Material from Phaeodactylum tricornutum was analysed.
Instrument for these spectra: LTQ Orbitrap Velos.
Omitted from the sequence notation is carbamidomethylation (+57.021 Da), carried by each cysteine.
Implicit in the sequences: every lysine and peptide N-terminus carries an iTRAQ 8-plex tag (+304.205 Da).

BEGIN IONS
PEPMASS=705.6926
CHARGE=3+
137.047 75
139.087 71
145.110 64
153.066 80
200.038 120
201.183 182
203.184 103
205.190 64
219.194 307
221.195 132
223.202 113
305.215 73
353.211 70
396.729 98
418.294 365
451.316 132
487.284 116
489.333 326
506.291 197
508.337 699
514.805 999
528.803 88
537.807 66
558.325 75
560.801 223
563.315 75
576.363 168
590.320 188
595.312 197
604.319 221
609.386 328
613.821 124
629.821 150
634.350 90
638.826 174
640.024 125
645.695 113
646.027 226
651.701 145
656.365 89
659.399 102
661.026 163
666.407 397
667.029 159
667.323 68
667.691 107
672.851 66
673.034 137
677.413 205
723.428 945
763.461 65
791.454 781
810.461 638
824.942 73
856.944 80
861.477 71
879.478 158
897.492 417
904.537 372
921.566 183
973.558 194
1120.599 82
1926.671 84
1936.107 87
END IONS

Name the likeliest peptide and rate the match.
{"LASTNLS(ph)M(ox)SSGGTGK": "99%"}

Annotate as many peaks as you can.
451.32 → y1
508.34 → y2
609.39 → y3
666.41 → y4
723.43 → y5
810.46 → y6
897.49 → y7
418.29 → b1
489.33 → b2
576.36 → b3
677.41 → b4
791.45 → b5
904.54 → b6
353.21 → y5-H2O++
396.73 → y6-H2O++
879.48 → y7-H2O
613.82 → y10-H3PO4++
659.40 → b4-H2O
973.56 → b7-H3PO4
1120.60 → b8-H3PO4
763.46 → a5
673.03 → precursor-H3PO4+++
305.22 → intact tag

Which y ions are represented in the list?
y1, y2, y3, y4, y5, y6 and y7.

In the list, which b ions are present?
b1, b2, b3, b4, b5 and b6.